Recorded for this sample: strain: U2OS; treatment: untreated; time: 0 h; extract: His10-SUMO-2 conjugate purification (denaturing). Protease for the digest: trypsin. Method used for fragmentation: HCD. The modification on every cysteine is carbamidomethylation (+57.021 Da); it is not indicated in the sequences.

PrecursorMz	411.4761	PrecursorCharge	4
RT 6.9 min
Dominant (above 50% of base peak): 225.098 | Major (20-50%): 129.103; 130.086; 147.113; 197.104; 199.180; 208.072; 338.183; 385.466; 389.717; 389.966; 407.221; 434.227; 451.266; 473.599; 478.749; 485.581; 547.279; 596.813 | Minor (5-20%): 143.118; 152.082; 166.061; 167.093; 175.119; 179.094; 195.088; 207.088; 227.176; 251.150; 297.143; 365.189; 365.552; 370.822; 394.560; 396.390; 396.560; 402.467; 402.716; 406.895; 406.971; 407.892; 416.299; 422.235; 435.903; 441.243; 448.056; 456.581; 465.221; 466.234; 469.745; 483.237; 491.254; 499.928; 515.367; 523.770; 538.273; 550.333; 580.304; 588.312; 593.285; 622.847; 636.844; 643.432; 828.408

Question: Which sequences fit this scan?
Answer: SHLIVHQRTHTGEK
How sure: 99%

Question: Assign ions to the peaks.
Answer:
129.10  y1-H2O
130.09  y1-NH3
147.11  y1
167.09  y3 2+
197.10  a2
199.18  internal-LI-CO
207.09  b2-H2O
225.10  b2
227.18  internal-LI
251.15  internal-HL
338.18  b3
365.19  y9 3+
389.72  y13 4+
389.97  y13 4+ isotope
406.97  precursor-H2O 4+
407.22  precursor-NH3 4+
434.23  y4
435.90  y11 3+
451.27  b4
456.58  b12 3+
469.75  y8-H2O 2+
473.60  y12 3+
478.75  y8 2+
538.27  y9-H2O 2+
547.28  y9 2+
550.33  b5
596.81  y10 2+